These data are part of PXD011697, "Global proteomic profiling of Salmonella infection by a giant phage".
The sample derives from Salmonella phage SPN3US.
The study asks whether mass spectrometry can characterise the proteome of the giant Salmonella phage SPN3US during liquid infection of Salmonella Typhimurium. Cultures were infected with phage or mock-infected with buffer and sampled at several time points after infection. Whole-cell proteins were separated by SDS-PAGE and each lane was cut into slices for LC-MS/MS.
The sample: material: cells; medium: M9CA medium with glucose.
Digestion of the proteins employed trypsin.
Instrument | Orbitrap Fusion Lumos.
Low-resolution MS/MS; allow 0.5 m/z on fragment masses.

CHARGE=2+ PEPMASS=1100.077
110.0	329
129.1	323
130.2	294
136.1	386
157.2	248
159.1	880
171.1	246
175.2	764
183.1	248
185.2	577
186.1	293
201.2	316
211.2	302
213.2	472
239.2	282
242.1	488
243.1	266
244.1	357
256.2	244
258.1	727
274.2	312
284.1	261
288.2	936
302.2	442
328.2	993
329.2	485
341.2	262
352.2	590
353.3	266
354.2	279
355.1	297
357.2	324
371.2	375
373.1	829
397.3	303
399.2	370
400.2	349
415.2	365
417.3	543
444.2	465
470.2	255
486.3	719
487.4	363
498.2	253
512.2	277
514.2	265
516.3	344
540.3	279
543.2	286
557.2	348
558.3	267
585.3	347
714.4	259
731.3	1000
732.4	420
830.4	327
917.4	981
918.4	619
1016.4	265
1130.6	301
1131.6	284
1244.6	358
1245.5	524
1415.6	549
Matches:
#1 VLDWAAEGLNNVSVSQVELR | 99%
Molecular formula: C96H155N27O32
Calculated monoisotopic mass: 2198.1331 Da
Matched intensity: 44%
Bond coverage: 14 of 19
Observed mass: 2198.139 Da
Residues whose order the peaks leave open: V1-L2, A6-L9, S15-Q16
Peak annotations: y1-H2O 157.2 | immonium W 159.1 | y1 175.2 | a2 185.2 | b2 213.2 | y2 288.2 | b3 328.2 | y3 417.3 | a4 486.3 | y4-H2O 498.2 | b4 514.2 | y4 516.3 | b5 585.3 | y6-NH3 714.4 | y6 731.3 | y6 M+1 732.4 | y7 830.4 | y8 917.4 | y8 M+1 918.4 | y9 1016.4 | y10 1130.6 | y11 1244.6